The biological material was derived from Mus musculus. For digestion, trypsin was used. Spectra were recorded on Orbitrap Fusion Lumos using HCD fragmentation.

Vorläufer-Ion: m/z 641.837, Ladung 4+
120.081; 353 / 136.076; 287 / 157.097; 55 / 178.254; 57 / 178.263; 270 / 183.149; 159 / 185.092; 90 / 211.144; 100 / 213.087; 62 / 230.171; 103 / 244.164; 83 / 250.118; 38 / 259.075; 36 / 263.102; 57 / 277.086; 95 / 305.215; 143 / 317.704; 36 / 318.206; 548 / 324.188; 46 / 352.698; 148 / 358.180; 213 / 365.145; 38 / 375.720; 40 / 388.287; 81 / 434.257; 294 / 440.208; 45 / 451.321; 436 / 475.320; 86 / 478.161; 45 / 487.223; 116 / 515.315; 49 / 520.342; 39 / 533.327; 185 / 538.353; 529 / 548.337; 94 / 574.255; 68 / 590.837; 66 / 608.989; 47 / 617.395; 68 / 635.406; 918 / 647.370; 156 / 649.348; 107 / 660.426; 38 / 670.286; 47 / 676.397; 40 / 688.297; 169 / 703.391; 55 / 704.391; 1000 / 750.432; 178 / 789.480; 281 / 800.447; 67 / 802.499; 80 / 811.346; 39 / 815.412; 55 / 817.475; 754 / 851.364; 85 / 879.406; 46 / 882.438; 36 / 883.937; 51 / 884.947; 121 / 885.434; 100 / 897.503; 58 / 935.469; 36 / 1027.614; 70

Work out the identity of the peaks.
immonium F = 120.081 | immonium Y = 136.076 | PS-CO internal = 157.097 | LP-CO internal = 183.149 | PS internal = 185.092 | LP internal = 211.144 | DP internal = 213.087 | M[+15.9949]E-H2O internal = 259.075 | FD internal = 263.102 | M[+15.9949]E internal = 277.086 | whole tag = 305.215 | y3++ = 318.206 | PIM[+15.9949] internal = 358.180 | SNY internal = 365.145 | y4++ = 375.720 | b1 = 434.257 | y1 = 451.321 | M[+15.9949]ESN internal = 478.161 | PIM[+15.9949]E internal = 487.223 | b2-H2O = 515.315 | y2-H2O = 520.342 | b2 = 533.327 | y2 = 538.353 | PIM[+15.9949]ES internal = 574.255 | y3-H2O = 617.395 | y3 = 635.406 | b3 = 647.370 | a4 = 676.397 | PIM[+15.9949]ESN internal = 688.297 | b4 = 704.391 | y4 = 750.432 | a5 = 789.480 | b5-NH3 = 800.447 | b5 = 817.475 | y5 = 897.503 | b7 = 1027.614

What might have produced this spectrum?
#1 [+304.2071]-EVNGLPIM[+15.9949]ESNYFDPSK[+304.2071] (0.99)

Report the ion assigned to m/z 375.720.
Peak m/z 375.720 -> y4++: the last 4 residues (DPSK), charge 2+.

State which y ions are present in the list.
y1, y2, y3, y4 and y5.